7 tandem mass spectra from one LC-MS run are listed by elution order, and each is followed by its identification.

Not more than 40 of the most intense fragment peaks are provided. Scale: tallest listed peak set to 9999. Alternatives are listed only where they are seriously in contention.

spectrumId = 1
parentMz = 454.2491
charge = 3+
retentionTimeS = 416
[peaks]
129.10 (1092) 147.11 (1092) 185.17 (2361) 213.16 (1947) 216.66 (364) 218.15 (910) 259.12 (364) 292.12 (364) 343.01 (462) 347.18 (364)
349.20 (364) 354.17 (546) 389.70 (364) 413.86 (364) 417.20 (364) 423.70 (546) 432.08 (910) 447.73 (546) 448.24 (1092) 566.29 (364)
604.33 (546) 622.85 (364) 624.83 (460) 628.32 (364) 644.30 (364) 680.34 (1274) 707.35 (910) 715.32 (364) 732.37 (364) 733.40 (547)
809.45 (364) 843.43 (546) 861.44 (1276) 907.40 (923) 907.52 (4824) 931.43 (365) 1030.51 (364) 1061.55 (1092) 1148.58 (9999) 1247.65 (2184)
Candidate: IVSSIEQKEEAK (near certain, 99%)
Modifications: none | Molecular formula: C58H101N15O22 | Monoisotopic mass: 1359.7246 Da | Precursor mass error: +0.7 ppm | Bonds covered: 7 of 11
Annotated peaks: y1-H2O at 129.10; y1 at 147.11; a2 at 185.17; b2 at 213.16; y2 at 218.15; int(SSIE) at 417.20; p-H2O+++ at 448.24; y5 at 604.33; y7-H2O at 843.43; y7 at 861.44; y9 at 1061.55; y10 at 1148.58; y11 at 1247.65

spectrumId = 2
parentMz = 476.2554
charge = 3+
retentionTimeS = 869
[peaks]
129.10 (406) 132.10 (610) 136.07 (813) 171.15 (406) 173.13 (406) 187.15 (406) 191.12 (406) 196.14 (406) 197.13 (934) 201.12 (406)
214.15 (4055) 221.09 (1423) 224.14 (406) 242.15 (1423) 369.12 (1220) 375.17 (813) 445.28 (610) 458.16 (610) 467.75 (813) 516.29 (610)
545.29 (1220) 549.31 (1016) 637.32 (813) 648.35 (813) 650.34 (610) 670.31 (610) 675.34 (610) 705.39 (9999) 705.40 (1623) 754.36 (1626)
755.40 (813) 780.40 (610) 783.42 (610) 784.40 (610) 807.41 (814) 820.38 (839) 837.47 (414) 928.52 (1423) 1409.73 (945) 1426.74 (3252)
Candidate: KSLGYAYVNFHK (very likely, 90%)
Modifications: none | Molecular formula: C68H99N17O17 | Monoisotopic mass: 1425.7405 Da | Precursor mass error: +2.7 ppm | Bonds covered: 4 of 11
Annotated peaks: y1-H2O at 129.10; immonium Y at 136.07; y4 at 545.29; b5 at 549.31; a7 at 755.40; b7 at 783.42; y6 at 807.41; p at 1426.74

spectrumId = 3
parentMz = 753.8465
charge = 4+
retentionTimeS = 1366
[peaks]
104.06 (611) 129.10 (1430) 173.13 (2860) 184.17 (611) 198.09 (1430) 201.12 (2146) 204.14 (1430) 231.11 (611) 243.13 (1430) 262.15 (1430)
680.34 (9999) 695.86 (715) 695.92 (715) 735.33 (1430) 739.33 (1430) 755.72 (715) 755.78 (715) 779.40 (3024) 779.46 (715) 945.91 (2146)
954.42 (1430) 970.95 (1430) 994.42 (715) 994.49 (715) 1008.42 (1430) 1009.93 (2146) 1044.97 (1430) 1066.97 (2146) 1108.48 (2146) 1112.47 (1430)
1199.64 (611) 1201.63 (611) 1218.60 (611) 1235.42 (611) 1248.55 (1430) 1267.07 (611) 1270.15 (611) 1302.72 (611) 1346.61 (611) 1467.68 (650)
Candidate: TVEDDHPIPEDVHENYQNTVAEFASR (very likely, 90%)
Modifications: none | Molecular formula: C129H190N36O48 | Monoisotopic mass: 3011.3533 Da | Precursor mass error: +1.2 ppm | Bonds covered: 9 of 25
Annotated peaks: a2 at 173.13; b2 at 201.12; y2 at 262.15; y6 at 680.34; y7 at 779.40; b16++ at 945.91; y9 at 994.49; b17++ at 1009.93; y18-NH3++ at 1044.97; b18++ at 1066.97; b19-H2O++ at 1108.48; b11 at 1248.55; b22++ at 1267.07

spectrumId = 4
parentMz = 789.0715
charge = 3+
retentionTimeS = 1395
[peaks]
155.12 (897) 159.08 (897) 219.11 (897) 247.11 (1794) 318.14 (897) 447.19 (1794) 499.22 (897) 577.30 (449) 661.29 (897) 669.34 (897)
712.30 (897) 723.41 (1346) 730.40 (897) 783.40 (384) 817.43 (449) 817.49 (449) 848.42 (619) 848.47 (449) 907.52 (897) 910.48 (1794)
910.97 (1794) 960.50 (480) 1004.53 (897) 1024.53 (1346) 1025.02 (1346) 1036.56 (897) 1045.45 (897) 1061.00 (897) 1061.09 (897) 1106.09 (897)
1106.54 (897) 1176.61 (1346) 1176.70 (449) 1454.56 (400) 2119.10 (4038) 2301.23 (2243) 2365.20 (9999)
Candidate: M[+15.9949]VAEVDMKEALASGQFRPLTR (very likely, 90%)
Modifications: oxidation on M1 | Molecular formula: C101H169N29O32S2 | Monoisotopic mass: 2364.1930 Da | Precursor mass error: -0.1 ppm | Bonds covered: 6 of 20
Annotated peaks: a2 at 219.11; b2 at 247.11; b3 at 318.14; b4 at 447.19; b6 at 661.29; y13++ at 723.41; p-NH3+++ at 783.40; y16++ at 910.48; y18++ at 1024.53; y19 at 2119.10; p at 2365.20

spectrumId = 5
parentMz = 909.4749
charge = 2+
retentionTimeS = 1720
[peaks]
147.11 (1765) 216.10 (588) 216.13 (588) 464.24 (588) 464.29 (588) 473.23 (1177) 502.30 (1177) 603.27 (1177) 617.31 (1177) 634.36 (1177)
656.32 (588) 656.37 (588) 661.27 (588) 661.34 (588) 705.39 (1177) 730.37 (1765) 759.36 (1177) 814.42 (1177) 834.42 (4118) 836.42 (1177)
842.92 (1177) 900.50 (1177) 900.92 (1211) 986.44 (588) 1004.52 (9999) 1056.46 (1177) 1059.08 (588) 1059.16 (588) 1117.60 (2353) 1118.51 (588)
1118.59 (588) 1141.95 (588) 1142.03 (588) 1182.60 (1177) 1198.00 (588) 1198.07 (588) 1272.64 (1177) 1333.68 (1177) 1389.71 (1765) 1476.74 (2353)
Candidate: IDLSGNTIGIEASEALSK (very likely, 90%)
Modifications: none | Molecular formula: C77H132N20O30 | Monoisotopic mass: 1816.9418 Da | Precursor mass error: -3.6 ppm | Bonds covered: 5 of 17
Annotated peaks: int(NT) at 216.10; y6-NH3 at 617.31; y15-NH3++ at 730.37; b8 at 814.42; y8 at 834.42; y10 at 1004.52; y11 at 1117.60; y14 at 1389.71; y15 at 1476.74

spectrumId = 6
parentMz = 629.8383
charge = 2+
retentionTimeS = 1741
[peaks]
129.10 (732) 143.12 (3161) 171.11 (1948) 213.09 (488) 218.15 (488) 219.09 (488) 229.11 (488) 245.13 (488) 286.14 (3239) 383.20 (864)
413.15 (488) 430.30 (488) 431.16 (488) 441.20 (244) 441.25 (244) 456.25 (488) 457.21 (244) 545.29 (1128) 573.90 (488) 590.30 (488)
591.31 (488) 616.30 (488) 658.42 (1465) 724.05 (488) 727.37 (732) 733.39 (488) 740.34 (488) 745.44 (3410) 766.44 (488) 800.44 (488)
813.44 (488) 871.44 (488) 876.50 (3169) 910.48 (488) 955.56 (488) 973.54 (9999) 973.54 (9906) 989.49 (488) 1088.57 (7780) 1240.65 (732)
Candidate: GIDPMSLDVLAK (near certain, 99%)
Modifications: none | Molecular formula: C55H95N13O18S | Monoisotopic mass: 1257.6639 Da | Precursor mass error: -1.5 ppm | Bonds covered: 7 of 11
Annotated peaks: y1-H2O at 129.10; a2 at 143.12; b2 at 171.11; int(DP) at 213.09; y2 at 218.15; b3 at 286.14; b4 at 383.20; y4 at 430.30; int(DPMS) at 431.16; int(IDPM) at 457.21; y6 at 658.42; y7 at 745.44; y8 at 876.50; y9 at 973.54; y10 at 1088.57

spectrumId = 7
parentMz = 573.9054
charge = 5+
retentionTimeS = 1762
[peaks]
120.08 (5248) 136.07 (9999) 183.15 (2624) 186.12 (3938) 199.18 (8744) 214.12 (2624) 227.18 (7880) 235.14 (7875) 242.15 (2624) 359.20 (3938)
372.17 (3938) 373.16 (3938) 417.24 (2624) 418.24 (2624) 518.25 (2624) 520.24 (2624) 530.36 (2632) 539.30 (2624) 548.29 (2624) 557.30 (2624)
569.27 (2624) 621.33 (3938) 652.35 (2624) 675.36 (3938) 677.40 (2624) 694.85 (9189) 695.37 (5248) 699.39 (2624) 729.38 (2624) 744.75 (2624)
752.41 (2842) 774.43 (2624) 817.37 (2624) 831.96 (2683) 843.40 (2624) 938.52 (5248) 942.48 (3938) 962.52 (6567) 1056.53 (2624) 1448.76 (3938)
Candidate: YVYAHFPINVNVVEKDGDKFIEIR (very likely, 90%)
Modifications: none | Molecular formula: C134H201N33O37 | Monoisotopic mass: 2864.4861 Da | Precursor mass error: +1.6 ppm | Bonds covered: 6 of 23
Annotated peaks: immonium F at 120.08; immonium Y at 136.07; a2 at 235.14; y3 at 417.24; y11++ at 675.36; y5 at 677.40; y19+++ at 744.75; y13++ at 774.43; y12 at 1448.76

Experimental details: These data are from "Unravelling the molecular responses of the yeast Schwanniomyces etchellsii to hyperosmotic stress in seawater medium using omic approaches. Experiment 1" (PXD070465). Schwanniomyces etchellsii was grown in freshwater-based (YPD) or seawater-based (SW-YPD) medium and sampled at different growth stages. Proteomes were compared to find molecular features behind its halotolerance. Experimental condition: organism: Schwanniomyces etchellsii; strain: CECT 11406; material: yeast cells. For digestion, trypsin was used. MS used: TripleTOF 6600+.